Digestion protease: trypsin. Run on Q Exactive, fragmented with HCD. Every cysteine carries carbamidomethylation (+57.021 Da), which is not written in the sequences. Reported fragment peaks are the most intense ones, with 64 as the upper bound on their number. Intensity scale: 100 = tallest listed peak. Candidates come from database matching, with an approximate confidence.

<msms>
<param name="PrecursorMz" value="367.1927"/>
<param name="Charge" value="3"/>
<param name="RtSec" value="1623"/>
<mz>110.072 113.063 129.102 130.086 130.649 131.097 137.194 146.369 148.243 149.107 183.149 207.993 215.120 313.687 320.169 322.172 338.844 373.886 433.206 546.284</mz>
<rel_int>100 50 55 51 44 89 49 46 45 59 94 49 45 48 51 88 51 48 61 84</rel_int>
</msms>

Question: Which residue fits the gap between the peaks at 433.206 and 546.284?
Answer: A difference of 113.078 is observed; it matches leucine or isoleucine (L/I), residue mass 113.084.

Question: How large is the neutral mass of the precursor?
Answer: From (m/z − 1.00728) × 3 we get 1098.556 Da.

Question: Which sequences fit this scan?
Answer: YRHPLEER (confidence 0.95)

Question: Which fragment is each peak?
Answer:
ion	m/z
imm. H	110.072
y5³⁺	215.120
b2	320.169
y5²⁺	322.172
y3	433.206
y4	546.284